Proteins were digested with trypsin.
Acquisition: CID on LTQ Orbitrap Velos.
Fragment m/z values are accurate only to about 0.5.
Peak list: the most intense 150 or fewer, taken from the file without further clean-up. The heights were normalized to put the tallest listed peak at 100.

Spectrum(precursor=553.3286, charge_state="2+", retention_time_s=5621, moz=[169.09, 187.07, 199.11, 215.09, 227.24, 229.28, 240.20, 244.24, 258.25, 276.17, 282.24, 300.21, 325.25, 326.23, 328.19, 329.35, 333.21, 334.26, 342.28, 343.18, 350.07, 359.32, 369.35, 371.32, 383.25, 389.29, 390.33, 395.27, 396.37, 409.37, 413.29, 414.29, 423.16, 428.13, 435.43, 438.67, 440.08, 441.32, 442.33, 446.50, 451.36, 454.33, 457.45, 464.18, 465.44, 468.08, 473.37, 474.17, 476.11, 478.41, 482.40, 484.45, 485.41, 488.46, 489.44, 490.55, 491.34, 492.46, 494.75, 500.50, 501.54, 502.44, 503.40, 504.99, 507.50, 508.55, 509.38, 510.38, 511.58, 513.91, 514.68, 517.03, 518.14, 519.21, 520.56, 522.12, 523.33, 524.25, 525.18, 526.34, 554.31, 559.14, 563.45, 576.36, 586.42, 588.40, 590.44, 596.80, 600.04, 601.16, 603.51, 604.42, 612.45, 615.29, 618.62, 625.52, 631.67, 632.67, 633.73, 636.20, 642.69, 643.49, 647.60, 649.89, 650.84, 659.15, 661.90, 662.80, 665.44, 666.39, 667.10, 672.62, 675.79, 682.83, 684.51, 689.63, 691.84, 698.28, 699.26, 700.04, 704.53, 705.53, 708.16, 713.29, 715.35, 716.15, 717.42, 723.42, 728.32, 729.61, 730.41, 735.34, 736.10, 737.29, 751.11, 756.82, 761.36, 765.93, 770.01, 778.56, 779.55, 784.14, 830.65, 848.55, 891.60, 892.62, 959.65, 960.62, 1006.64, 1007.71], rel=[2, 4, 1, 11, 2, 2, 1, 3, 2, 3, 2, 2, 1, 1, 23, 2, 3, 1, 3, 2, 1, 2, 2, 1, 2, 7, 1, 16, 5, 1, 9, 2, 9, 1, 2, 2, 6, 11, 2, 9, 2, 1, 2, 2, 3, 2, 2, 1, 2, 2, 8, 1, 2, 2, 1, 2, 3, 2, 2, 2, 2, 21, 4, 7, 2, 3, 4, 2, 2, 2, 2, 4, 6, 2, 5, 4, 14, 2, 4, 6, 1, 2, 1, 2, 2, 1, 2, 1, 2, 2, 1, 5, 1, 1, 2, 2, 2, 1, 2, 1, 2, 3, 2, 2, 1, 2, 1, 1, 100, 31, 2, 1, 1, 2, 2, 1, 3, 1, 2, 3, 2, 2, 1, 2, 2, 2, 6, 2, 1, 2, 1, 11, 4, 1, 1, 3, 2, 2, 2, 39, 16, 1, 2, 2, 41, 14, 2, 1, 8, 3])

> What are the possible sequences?
VDLLYIIEK
ID confidence: 0.99

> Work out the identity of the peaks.
a2: 187.07
b2: 215.09
y2-H2O: 258.25
y2: 276.17
b3: 328.19
y3: 389.29
y3 M+1: 390.33
a4: 413.29
b4-H2O: 423.16
b4: 441.32
b4 M+1: 442.33
y7^2: 446.50
y4: 502.44
y4 M+1: 503.40
b5-H2O: 586.42
b5: 604.42
y5: 665.44
y5 M+1: 666.39
b6: 717.42
y6: 778.56
y6 M+1: 779.55
b7: 830.65
y7: 891.60
y7 M+1: 892.62
b8: 959.65
b8 M+1: 960.62
y8: 1006.64
y8 M+1: 1007.71